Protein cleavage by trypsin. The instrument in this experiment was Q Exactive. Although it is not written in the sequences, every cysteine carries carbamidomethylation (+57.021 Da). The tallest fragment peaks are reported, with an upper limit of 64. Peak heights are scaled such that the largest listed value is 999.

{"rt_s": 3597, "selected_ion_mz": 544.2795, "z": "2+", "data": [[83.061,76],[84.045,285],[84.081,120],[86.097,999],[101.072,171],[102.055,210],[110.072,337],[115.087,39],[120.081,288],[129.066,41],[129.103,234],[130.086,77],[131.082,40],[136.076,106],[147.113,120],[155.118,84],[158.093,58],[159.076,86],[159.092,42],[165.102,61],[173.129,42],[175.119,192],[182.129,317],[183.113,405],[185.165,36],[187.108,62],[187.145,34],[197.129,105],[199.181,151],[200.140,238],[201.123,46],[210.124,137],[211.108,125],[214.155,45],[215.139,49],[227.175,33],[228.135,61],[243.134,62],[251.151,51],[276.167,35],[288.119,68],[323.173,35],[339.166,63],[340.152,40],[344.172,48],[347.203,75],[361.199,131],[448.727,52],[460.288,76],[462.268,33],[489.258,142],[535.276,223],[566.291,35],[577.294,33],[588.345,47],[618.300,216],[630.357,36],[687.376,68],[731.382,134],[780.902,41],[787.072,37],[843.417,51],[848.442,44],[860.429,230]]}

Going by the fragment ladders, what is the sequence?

From precursor m/z 544.2795 and charge 2+, the neutral mass comes to 1086.544 Da.

In the y series, reading runs from the C-terminus and begins at water plus a proton (19.018):
y1 175.119: +156.101 = R
y2 361.199: +186.080 = W
y3 489.258: +128.059 = Q
y4 618.300: +129.042 = E
y5 731.382: +113.082 = L/I
y6 860.429: +129.047 = E
The gap from the last y ion to the whole peptide (MH+) is 227.12, which corresponds to maybe A + R, or L/I + N, or Q + V; order not shown

The steps fix (227.12 Da)ELEQWR, where a mass stands for residues that they leave open. Leu and Ile weigh the same, so both are written L.

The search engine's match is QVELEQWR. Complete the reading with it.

Gap 227.12 -> QV (227.127)
The peptide's calculated mass is 1086.546 Da.

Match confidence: very high
Fragment annotation:
Imm-E-H2O	84.045
Imm-L/I	86.097
a1	101.072
Imm-E	102.055
y1-NH3	158.093
Imm-W	159.092
y1	175.119
a2	200.140
b2-H2O	210.124
b2-NH3	211.108
int(EL-CO)	215.139
b2	228.135
int(EL)	243.134
b3-H2O	339.166
b3-NH3	340.152
y2-NH3	344.172
y2	361.199
y3	489.258
parent-H2O²⁺	535.276
y4	618.300
y5	731.382
y6	860.429